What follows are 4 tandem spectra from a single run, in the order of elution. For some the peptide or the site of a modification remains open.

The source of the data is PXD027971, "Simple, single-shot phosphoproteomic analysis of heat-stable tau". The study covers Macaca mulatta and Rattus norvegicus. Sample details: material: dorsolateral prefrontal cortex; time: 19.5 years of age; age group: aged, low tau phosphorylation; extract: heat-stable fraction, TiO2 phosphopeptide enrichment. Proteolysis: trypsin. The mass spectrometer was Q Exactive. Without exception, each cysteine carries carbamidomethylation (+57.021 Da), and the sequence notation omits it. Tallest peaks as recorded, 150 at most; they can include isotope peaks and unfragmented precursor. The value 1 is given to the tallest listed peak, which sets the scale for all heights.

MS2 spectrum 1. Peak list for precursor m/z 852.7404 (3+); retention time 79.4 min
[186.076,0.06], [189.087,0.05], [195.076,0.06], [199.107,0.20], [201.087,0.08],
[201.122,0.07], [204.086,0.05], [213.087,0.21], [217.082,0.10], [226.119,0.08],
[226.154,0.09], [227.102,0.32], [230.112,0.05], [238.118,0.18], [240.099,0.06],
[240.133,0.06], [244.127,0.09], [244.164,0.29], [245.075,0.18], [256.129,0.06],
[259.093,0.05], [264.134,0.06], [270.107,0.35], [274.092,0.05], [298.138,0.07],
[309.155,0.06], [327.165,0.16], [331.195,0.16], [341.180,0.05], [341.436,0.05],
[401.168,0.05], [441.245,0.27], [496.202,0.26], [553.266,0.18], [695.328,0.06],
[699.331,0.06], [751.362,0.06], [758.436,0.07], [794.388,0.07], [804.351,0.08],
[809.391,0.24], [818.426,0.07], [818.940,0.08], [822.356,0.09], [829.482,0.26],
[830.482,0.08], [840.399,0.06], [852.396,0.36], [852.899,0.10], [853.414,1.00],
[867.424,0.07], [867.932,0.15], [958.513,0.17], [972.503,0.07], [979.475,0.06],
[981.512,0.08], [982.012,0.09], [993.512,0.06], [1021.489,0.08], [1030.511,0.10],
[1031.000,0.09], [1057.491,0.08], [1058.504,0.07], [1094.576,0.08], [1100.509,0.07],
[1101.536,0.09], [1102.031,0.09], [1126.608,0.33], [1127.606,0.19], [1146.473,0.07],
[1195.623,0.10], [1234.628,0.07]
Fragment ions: 244.16 y2; 331.20 y3; 758.44 y8; 829.48 y9; 958.51 y10; 1126.61 y12; 867.42 y18^2; 1030.51 y21^2; 270.11 b3; 496.20 b5; 822.36 b8; 226.15 y2-H2O; 1195.62 y13-H3PO4; 818.43 y18-H3PO4^2; 981.51 y21-H3PO4^2; 1021.49 y21-H2O^2; 1094.58 y23-H3PO4^2; 804.35 b8-H2O; 852.40 precursor^3; 226.12 internal-PGA; 238.12 internal-ASP-H2O; 244.13 internal-AAT; 256.13 internal-ASP; 298.14 internal-PAE; 309.16 internal-PTQ-H2O; 327.17 internal-PTQ; 441.25 internal-PGASK; 830.48 y9 isotope; 867.93 y18^2 isotope; 982.01 y21-H3PO4^2 isotope; 1127.61 y12 isotope
Interpretation: GPDPEPTQPGASKS(ph)PAEAATALASPK picked at isotope +1 (moderate, 80%); GPDPEPTQPGAS(ph)KSPAEAATALASPK picked at isotope +1 (very low, 10%)

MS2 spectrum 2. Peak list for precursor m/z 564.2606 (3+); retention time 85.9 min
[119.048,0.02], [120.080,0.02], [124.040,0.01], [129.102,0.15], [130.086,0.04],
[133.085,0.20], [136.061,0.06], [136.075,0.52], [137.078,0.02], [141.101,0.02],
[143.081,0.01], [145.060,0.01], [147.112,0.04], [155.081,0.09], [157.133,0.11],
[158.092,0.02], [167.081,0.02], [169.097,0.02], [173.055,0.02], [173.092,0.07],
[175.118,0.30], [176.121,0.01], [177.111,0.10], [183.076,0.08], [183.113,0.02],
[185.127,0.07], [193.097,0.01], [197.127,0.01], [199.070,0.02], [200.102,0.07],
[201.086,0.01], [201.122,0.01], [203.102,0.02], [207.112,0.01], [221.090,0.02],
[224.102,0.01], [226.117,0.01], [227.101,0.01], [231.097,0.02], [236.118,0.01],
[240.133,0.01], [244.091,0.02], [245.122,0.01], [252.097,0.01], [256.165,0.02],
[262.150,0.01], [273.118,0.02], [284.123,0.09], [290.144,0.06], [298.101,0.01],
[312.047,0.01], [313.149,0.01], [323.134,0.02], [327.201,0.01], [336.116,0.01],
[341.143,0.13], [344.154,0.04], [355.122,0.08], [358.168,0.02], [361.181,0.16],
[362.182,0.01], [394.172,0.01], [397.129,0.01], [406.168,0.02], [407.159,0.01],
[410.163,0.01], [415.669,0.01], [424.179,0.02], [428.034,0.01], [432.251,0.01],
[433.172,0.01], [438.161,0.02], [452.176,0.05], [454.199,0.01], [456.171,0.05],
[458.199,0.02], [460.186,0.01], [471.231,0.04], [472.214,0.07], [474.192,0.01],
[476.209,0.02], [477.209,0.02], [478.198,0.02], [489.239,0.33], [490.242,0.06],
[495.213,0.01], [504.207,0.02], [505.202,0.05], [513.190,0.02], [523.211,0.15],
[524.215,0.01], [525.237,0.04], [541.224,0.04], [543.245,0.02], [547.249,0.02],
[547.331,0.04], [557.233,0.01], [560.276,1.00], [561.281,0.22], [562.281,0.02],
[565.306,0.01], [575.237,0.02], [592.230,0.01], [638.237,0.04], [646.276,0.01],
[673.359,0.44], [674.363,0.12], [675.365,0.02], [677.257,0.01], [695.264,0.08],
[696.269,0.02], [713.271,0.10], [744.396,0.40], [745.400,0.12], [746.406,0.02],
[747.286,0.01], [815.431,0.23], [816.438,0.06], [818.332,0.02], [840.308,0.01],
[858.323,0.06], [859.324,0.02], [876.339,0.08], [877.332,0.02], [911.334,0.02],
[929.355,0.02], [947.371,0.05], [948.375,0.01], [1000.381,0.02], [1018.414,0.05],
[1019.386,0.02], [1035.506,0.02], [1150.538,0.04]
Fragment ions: 175.12 y1; 290.14 y2; 361.18 y3; 489.24 y4; 245.12 y4^2; 560.28 y5; 673.36 y6; 744.40 y7; 815.43 y8; 1035.51 y10; 1150.54 y11; 201.09 b2; 541.22 b6; 713.27 b8; 876.34 b9; 947.37 b10; 1018.41 b11; 158.09 y1-NH3; 273.12 y2-NH3; 344.15 y3-NH3; 471.23 y4-H2O; 472.21 y4-NH3; 236.12 y4-H2O^2; 543.25 y5-NH3; 183.08 b2-H2O; 298.10 b3-H2O; 355.12 b4-H2O; 452.18 b5-H2O; 523.21 b6-H2O; 638.24 b7-H2O; 695.26 b8-H2O; 858.32 b9-H2O; 929.36 b10-H2O; 173.09 a2; 141.10 internal-PA-CO; 143.08 internal-AA; 145.06 internal-N(deam)G-CO; 155.08 internal-GP; 157.13 internal-AI-CO; 169.10 internal-PA; 173.06 internal-N(deam)G; 185.13 internal-AI; 193.10 internal-GY-CO; 200.10 internal-AQ; 221.09 internal-GY; 226.12 internal-GPA; 244.09 internal-AN(deam)G; 256.17 internal-AAI; 284.12 internal-PAD; 327.20 internal-AAIA; 336.12 internal-DGY; 341.14 internal-AN(deam)GP; 504.21 internal-PADGY; 136.08 imm Y; 137.08 imm Y isotope; 176.12 y1 isotope; 362.18 y3 isotope; 490.24 y4 isotope; 524.22 b6-H2O isotope; 561.28 y5 isotope; 562.28 y5 2nd isotope; 674.36 y6 isotope; 675.37 y6 2nd isotope; 696.27 b8-H2O isotope; 745.40 y7 isotope; 746.41 y7 2nd isotope; 816.44 y8 isotope; 859.32 b9-H2O isotope; 948.38 b10 isotope
Interpretation: EAN(deam)GPADGYAAIAQADR (very high, 98%)
Error: +0.3 ppm; Explained intensity: 80%; Order taken from the database: E1-A2, N3-A6

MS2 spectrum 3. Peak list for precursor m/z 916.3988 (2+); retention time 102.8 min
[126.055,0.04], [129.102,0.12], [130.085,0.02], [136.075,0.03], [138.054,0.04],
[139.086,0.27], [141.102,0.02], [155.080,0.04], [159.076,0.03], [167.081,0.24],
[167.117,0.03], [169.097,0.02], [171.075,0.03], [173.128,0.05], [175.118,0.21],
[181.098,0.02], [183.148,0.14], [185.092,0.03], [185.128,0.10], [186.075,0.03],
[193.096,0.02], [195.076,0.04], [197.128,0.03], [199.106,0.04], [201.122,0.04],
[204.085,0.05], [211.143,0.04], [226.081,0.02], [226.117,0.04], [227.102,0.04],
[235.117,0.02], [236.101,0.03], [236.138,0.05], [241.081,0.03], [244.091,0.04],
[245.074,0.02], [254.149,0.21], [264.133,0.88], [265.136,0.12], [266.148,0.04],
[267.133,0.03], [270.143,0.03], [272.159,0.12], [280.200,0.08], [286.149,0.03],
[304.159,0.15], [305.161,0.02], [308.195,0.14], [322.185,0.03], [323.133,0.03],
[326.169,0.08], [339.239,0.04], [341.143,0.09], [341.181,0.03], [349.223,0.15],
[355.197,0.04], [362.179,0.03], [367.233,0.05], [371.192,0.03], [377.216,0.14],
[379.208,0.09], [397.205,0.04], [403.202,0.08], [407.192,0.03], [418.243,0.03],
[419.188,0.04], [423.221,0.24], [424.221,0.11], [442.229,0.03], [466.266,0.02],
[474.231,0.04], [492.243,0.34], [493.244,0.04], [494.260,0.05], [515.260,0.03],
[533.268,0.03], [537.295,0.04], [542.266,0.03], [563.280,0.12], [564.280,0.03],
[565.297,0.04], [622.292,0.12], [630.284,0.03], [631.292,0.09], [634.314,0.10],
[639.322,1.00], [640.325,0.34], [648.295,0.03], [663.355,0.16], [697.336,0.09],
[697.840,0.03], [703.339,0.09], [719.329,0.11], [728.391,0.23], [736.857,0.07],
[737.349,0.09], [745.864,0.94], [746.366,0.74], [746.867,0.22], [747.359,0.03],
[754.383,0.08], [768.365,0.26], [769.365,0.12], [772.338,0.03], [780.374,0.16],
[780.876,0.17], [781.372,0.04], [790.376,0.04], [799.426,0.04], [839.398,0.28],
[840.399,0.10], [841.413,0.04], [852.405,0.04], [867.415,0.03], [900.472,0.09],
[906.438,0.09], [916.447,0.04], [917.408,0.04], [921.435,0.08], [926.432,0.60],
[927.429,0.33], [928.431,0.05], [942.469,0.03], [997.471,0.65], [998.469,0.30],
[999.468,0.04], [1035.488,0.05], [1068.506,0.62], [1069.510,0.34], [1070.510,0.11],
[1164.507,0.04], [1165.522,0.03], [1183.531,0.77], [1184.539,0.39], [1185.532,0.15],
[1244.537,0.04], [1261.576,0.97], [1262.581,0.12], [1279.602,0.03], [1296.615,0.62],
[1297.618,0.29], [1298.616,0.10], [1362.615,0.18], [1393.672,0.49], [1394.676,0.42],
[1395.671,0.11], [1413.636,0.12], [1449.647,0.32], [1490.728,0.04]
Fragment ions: 175.12 y1; 322.19 y2; 379.21 y3; 542.27 y4; 639.32 y5; 768.37 y6; 839.40 y7; 926.43 y8; 997.47 y9; 1068.51 y10; 1183.53 y11; 1296.62 y12; 1393.67 y13; 697.34 y13^2; 1490.73 y14; 745.86 y14^2; 362.18 y3-NH3; 622.29 y5-NH3; 1279.60 y12-NH3; 736.86 y14-H2O^2; 780.37 y15-H3PO4^2; 244.09 b3-H3PO4; 341.14 b4-H3PO4; 737.35 b8-H3PO4; 867.42 precursor-H3PO4^2; 159.08 internal-AS; 183.15 internal-PI-CO; 199.11 internal-EP-CO; 211.14 internal-PI; 227.10 internal-EP; 308.20 internal-PPI; 326.17 internal-PID; 371.19 internal-IDAA; 397.21 internal-PIDA; 423.22 internal-PPID; 494.26 internal-PPIDA; 565.30 internal-PPIDAA; 136.08 imm Y; 424.22 internal-PPID isotope; 640.33 y5 isotope; 697.84 y13^2 isotope; 746.37 y14^2 isotope; 746.87 y14^2 2nd isotope; 769.37 y6 isotope; 780.88 y15-H3PO4^2 isotope; 781.37 y15-H3PO4^2 2nd isotope; 840.40 y7 isotope; 927.43 y8 isotope; 928.43 y8 2nd isotope; 998.47 y9 isotope; 999.47 y9 2nd isotope; 1069.51 y10 isotope; 1070.51 y10 2nd isotope; 1184.54 y11 isotope; 1297.62 y12 isotope; 1298.62 y12 2nd isotope; 1394.68 y13 isotope; 1395.67 y13 2nd isotope
Interpretation: SSS(ph)PPIDAASAEPYGFR (high, 90%); S(ph)SSPPIDAASAEPYGFR (very low, 5%)
Error: +0.3 ppm; Explained intensity: 61%; Order taken from the database: S1-S3

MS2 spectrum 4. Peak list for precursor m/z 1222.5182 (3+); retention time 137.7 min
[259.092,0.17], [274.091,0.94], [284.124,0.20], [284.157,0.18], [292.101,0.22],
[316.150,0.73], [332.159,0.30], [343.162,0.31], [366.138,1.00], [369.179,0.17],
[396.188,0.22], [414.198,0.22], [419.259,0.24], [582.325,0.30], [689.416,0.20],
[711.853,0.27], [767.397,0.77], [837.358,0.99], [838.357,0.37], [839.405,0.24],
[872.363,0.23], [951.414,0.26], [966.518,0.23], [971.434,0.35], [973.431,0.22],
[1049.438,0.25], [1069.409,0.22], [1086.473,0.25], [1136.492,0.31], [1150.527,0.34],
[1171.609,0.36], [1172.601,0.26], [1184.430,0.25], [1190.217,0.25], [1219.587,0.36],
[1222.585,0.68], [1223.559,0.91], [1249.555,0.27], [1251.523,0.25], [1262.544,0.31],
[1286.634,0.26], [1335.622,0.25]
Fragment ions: 419.26 y4; 582.33 y5; 767.40 y7; 1171.61 y11; 1286.63 y12; 1069.41 b9; 1184.43 b10; 872.36 b8-H3PO4; 971.43 b9-H3PO4; 1086.47 b10-H3PO4; 316.15 internal-DSL; 343.16 internal-GEGV
Interpretation: KEDS(ph)DDSLVDYGEGVN(deam)GQFNEDGSFIGQYSGKK (low, 50%); KEDS(ph)DDSLVDYGEGVNGQFNEDGSFIGQYSGKK picked at isotope +1 (very low, 15%); KEDSDDS(ph)LVDYGEGVNGQFNEDGSFIGQYSGKK picked at isotope +1 (very low, 10%); KEDS(ph)DDSLVDYGEGVNGQFN(deam)EDGSFIGQYSGKK (very low, 10%); something unlisted (very low, 15%)